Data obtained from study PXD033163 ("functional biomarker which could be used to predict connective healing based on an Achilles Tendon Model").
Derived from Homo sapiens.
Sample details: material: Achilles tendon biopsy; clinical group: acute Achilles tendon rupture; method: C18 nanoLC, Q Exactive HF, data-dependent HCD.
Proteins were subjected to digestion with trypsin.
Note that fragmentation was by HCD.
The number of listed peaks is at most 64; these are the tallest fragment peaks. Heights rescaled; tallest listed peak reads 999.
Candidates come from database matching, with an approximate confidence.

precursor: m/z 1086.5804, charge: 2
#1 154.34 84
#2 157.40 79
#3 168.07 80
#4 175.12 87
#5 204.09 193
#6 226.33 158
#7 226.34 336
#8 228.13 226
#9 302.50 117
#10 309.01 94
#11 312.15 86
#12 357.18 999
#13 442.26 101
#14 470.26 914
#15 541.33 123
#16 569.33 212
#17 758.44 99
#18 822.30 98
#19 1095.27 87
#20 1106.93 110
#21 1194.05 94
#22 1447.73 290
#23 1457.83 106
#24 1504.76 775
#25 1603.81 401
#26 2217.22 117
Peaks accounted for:
- b3+, 357.18
- b4+, 470.26
- y13+, 1504.76
- y12+, 1447.73
- b2+, 228.13
- b5+, 569.33
- a5+, 541.33
- a4+, 442.26
- y6+, 758.44
- y1+, 175.12
Possible sequences:
- [Carbamidomethyl]-LGELVVGPYDNTVVLEELR - 40%
- other - 60%
Observed mass: 2171.146 Da